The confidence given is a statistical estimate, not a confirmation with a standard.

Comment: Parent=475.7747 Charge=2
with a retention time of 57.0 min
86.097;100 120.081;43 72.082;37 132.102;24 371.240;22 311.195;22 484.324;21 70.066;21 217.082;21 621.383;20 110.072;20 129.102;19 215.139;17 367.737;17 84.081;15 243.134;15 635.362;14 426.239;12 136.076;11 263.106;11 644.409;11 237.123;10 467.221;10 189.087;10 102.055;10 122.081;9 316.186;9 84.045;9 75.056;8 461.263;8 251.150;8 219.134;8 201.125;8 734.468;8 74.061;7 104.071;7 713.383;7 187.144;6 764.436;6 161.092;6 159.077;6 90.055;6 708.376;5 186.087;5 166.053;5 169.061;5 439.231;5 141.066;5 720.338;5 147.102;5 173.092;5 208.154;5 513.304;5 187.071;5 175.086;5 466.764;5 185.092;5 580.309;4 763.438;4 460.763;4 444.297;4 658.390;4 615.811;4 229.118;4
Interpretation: SELHLPRV - tentative; SELHIPRV - tentative
The I/L forms fit the peaks equally well.
Marked peaks (top candidate):
| m/z | ion |
|---|---|
| 371.240 | y3 +PRV |
| 484.324 | y4 +L |
| 621.383 | y5 +H |
| 311.195 | y5^2 |
| 734.468 | y6 +L |
| 367.737 | y6^2 |
| 217.082 | b2 +SE |
| 467.221 | b4 +LH |
| 580.309 | b5 +L |
| 189.087 | a2 |
| 439.231 | a4 |
| 466.764 | p-18^2 |
| 215.139 | int(EL-28) |
| 243.134 | int(EL) |
| 251.150 | int(LH) |
| 70.066 | Imm-P |
| 72.082 | Imm-V |
| 84.045 | Imm-E-18 |
| 86.097 | Imm-L/I |
| 102.055 | Imm-E |
| 110.072 | Imm-H |

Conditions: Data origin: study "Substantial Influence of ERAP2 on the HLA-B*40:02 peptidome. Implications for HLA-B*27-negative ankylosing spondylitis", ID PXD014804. Sample species: Homo sapiens. Experimental condition: strain: HMy2.C1R transfected with HLA-B*40:02; material: B lymphoblastoid cells; extract: HLA class I-bound peptides (W6/32 immunoaffinity, acid elution). No protease was added before measurement. The mass spectrometer used was Q Exactive, with HCD as the fragmentation method.